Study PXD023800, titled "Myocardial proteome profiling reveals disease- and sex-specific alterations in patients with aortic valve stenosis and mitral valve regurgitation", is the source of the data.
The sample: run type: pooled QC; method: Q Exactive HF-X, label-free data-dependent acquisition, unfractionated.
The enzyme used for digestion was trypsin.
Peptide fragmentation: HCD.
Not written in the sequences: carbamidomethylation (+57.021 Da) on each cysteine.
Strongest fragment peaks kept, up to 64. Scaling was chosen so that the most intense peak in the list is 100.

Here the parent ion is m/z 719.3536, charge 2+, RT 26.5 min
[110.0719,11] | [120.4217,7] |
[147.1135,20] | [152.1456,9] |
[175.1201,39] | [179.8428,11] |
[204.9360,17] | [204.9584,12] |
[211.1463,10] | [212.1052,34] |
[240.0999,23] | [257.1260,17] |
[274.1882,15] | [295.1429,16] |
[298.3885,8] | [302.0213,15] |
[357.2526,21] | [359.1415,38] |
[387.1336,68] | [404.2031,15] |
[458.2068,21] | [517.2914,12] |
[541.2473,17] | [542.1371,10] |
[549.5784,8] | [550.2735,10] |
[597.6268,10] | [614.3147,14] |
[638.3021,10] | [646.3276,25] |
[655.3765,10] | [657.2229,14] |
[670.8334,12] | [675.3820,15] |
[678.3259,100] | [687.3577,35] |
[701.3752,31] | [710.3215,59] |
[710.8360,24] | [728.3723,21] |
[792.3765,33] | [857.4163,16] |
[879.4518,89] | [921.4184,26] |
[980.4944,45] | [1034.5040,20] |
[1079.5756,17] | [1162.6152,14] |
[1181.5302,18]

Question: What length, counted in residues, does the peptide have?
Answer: It has 13 residues.

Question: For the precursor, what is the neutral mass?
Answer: Subtract 1.00728 from the m/z and multiply the result by 2: 1436.693 Da.

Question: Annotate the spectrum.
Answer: y1 (147.11) | y3 (357.25) | y4 (517.29) | y8 (879.45) | y9 (980.49) | y10 (1079.58) | y12^2+ (670.83) | b2 (212.11) | b3 (359.14) | b4 (458.21) | b9 (921.42) | y11-CH4SO (1162.62) | b3-CH4SO (295.14) | b5-H2O (541.25) | b6-H2O (638.30) | parent-CH4SO^2+ (687.36) | parent-NH3^2+ (710.84) | H immonium (110.07)

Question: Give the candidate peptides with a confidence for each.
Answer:
* PNM[Oxidation]VTPGHACPIK: 0.99

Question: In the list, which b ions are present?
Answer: b2, b3, b4 and b9.

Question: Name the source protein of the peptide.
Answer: Fructose-bisphosphate aldolase C (ALDOC, P09972), residues 231 to 243.

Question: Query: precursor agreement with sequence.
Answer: Taking 719.3525 as the calculated m/z, the error equals +1.5 ppm.

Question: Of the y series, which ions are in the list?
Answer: y1, y3, y4, y8, y9, y10 and y12.